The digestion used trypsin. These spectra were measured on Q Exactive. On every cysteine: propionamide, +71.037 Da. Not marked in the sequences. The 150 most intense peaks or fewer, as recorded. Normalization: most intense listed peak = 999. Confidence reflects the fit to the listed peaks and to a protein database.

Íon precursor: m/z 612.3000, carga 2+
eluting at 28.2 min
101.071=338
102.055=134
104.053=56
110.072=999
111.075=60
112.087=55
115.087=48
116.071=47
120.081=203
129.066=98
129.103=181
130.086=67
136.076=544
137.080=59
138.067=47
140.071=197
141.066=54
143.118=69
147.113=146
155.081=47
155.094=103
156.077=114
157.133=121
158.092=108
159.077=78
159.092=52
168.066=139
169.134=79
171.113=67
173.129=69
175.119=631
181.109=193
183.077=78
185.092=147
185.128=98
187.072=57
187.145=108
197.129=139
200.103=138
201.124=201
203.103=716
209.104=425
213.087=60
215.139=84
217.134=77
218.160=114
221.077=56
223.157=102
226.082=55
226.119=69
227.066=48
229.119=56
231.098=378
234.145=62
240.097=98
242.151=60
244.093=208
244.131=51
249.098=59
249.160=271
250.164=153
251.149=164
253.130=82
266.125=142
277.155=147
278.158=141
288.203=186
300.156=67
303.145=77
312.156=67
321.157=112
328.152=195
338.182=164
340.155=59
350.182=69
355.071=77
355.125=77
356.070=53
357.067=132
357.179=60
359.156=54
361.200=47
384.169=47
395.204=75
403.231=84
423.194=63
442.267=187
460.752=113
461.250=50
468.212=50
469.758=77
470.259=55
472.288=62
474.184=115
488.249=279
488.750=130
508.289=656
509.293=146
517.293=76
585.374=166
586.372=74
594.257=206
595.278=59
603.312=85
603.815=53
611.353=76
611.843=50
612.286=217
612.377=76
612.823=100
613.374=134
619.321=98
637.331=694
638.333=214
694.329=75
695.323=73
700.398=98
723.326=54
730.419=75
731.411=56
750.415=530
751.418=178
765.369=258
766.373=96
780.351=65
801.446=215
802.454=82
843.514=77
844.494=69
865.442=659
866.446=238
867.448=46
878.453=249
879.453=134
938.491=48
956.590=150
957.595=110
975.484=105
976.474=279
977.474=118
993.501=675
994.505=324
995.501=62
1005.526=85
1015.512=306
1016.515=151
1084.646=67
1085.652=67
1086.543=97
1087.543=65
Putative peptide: TEQDIEGLYR, probability 99%
Precursor error: +2.0 ppm
Order not fixed by the main ion series: T1-E2, G7-L8
Matched peaks: 101.071 = immonium Q; 102.055 = immonium E; 112.087 = immonium R-NH3; 136.076 = immonium Y; 137.080 = immonium Y 13C; 158.092 = y1-NH3; 175.119 = y1; 203.103 = a2; 213.087 = b2-H2O; 231.098 = b2; 300.156 = int(IEG); 321.157 = y2-NH3; 338.182 = y2; 357.179 = int(QDI); 359.156 = b3; 474.184 = b4; 488.249 = y8-H2O²⁺; 488.750 = y8-H2O²⁺ 13C; 508.289 = y4; 509.293 = y4 13C; 619.321 = y5-H2O; 637.331 = y5; 638.333 = y5 13C; 750.415 = y6; 751.418 = y6 13C; 865.442 = y7; 866.446 = y7 13C; 867.448 = y7 13C2; 975.484 = y8-H2O; 976.474 = y8-NH3; 977.474 = y8-NH3 13C; 993.501 = y8; 994.505 = y8 13C; 995.501 = y8 13C2
Probably co-isolated: HAHLAAWFDR/2 at m/z 612.31, with 209.104 = b2; 694.329 = y5; 765.369 = y6; 878.453 = y7; 1015.512 = y8; 1086.543 = y9